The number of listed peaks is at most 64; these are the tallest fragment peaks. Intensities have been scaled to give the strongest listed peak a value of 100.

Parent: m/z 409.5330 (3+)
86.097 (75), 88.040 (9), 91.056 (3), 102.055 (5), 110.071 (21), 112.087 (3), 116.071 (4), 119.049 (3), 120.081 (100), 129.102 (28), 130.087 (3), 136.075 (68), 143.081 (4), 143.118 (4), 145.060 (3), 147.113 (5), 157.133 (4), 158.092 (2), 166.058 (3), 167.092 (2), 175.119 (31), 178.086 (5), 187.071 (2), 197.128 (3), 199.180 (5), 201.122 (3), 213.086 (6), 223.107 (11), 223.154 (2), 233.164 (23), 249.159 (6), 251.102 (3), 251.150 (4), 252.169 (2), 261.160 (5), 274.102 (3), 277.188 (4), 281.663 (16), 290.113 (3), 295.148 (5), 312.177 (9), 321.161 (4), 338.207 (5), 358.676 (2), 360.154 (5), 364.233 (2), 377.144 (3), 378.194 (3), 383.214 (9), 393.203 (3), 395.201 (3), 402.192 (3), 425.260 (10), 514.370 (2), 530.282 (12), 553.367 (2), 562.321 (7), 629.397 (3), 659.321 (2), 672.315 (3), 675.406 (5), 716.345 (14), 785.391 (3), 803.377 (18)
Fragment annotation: 175.119 is y1 +R | 312.177 is y2 +H | 383.214 is y3 +A | 530.282 is y4 +F | 659.321 is y5 +E | 716.345 is y6 +G | 358.676 is y6^2 | 803.377 is y7 +S | 402.192 is y7^2 | 261.160 is b2 +FL | 158.092 is y1-NH3 | 295.148 is y2-NH3 | 321.161 is y5-H2O^2 | 233.164 is a2 | 145.060 is int(SG) | 187.071 is int(GE) | 223.107 is int(YS-CO) | 251.102 is int(YS) | 274.102 is int(SGE) | 86.097 is imm(L/I) | 102.055 is imm(E) | 110.071 is imm(H) | 112.087 is imm(R-NH3) | 120.081 is imm(F) | 136.075 is imm(Y)
ID: FLYSGEFAHR
Estimated confidence: 0.90
Modified residues: none
Chemical formula: C58H79N15O15
Monoisotopic mass: 1225.5880 Da
Precursor error: -8.8 ppm
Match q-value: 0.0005
From protein: Protein HID1 (PTTT1_LOCUS30260, A0A8J9SBW7)
Residues: 317-326
Observed mass: 1225.577 Da

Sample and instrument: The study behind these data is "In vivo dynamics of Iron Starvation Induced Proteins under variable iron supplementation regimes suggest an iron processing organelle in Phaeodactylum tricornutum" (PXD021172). Sample origin: Phaeodactylum tricornutum. The sample: material: cells. Digestion was done with trypsin. Spectrometer: Q Exactive Plus.